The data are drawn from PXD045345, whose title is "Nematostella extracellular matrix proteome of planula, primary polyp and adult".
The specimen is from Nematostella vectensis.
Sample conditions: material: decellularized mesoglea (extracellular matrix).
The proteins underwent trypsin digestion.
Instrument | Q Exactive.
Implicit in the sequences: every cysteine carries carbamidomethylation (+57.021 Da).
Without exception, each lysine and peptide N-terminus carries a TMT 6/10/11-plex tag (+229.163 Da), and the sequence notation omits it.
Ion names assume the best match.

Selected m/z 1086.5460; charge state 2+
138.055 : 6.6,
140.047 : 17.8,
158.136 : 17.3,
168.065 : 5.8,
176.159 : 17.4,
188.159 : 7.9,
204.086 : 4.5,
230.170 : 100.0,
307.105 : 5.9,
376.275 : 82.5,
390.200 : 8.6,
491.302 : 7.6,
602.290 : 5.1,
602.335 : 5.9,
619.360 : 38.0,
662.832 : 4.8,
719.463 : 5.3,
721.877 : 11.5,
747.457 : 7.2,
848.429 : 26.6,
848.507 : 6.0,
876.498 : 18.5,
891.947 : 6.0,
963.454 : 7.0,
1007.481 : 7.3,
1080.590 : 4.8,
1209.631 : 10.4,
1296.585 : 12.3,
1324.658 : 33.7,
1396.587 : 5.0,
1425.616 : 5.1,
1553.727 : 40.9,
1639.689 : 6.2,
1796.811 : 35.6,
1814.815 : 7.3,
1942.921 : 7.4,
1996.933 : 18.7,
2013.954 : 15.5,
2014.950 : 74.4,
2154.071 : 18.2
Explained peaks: 376.28 = y_1 | 491.30 = y_2 | 619.36 = y_3 | 848.43 = y_5 | 963.45 = y_6 | 1296.59 = y_9 | 891.95 = y_11++ | 390.20 = b_1 | 747.46 = b_2 | 876.50 = b_3 | 1080.59 = b_5 | 1209.63 = b_6 | 1324.66 = b_7 | 662.83 = b_7++ | 1553.73 = b_9 | 1796.81 = b_11 | 602.34 = y_3-NH3 | 719.46 = a_2 | 848.51 = a_3 | 230.17 = tag ion
Ranking:
1) CKEGFEDNDQDK [confident, 99%]
Formula: C83[13C]12H149N20[15N]3O32S
Theoretical neutral mass: 2171.0773 Da
Bond coverage: 9 of 11
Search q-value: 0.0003
Organism: Nematostella vectensis
Neutral mass: 2171.077 Da